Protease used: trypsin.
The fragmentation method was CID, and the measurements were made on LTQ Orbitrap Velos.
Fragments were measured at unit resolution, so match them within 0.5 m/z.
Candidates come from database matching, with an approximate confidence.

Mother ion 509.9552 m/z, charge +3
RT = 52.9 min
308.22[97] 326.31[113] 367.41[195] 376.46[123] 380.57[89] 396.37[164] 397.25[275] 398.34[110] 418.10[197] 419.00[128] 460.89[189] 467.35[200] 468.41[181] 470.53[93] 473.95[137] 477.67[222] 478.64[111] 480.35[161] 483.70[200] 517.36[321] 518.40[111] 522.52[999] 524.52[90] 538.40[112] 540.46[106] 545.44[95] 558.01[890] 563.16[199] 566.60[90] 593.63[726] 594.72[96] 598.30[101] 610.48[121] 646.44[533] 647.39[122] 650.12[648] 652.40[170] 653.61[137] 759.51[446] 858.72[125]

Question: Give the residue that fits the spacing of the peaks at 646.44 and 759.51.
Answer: Gap: 113.07 | Match: leucine or isoleucine (L/I) | Residue mass: 113.08

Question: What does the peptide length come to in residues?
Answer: Its length is 14 residues.

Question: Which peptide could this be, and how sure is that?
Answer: QTIAAGKVLEVNER
Conf.: 99%

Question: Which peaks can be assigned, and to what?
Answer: y4+ at 517.36, y5+ at 646.44, y6+ at 759.51, y9++ at 522.52, y10++ at 558.01, y11++ at 593.63, y12++ at 650.12, b4-NH3+ at 397.25, b8-H2O++ at 376.46, b4-H2O+ or y11+++ at 396.37, b5-H2O+ or y13+++ at 467.35, y4+ 13C at 518.40, y5+ 13C at 647.39

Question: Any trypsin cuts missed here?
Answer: Total missed: 1 (after K7).

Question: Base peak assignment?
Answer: The annotation at m/z 522.52 is y9++, which stands for the last 9 residues (GKVLEVNER), charge 2+.

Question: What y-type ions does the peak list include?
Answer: y4, y5, y6, y9, y10, y11 and y12.

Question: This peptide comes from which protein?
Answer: Elongation factor 1-alpha (tuf, A0A6C0USX6), residues 408 to 421; the same sequence is also encoded elsewhere (other genes: 1).